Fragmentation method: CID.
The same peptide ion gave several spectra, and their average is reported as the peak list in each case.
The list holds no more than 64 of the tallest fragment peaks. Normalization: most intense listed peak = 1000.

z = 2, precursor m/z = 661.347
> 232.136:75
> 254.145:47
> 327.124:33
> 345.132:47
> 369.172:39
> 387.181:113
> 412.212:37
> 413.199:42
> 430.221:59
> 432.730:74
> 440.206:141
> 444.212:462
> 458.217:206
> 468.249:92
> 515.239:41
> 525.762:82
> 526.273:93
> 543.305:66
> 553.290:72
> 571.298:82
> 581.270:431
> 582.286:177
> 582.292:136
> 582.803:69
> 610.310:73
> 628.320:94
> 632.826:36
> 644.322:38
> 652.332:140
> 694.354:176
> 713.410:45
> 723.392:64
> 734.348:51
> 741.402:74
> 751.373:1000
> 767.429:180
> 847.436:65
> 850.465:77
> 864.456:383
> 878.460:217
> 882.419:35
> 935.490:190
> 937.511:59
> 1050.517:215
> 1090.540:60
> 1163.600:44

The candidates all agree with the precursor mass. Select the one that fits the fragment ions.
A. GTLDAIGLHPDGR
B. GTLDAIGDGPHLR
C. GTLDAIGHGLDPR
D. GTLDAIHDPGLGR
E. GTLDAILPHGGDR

Choice A, GTLDAIGLHPDGR. The counts of b and y ions that match are 20 for A, 15 for B, 15 for C, 16 for D and 13 for E.

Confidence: very high
Interpreted peaks: 232.136: y2; 444.212: y4; 581.270: y5; 694.354: y6; 751.373: y7; 864.456: y8; 432.730: y8²⁺; 935.490: y9; 468.249: y9²⁺; 1050.517: y10; 525.762: y10²⁺; 1163.600: y11; 632.826: y12²⁺; 387.181: b4; 458.217: b5; 571.298: b6; 628.320: b7; 741.402: b8; 878.460: b9; 1090.540: b11; 734.348: y7-NH3; 847.436: y8-NH3; 254.145: b3-H2O; 369.172: b4-H2O; 440.206: b5-H2O; 553.290: b6-H2O; 610.310: b7-H2O; 723.392: b8-H2O; 430.221: a5; 543.305: a6; 713.410: a8; 850.465: a9; 652.332: precursor-H2O²⁺; 526.273: y10²⁺ iso1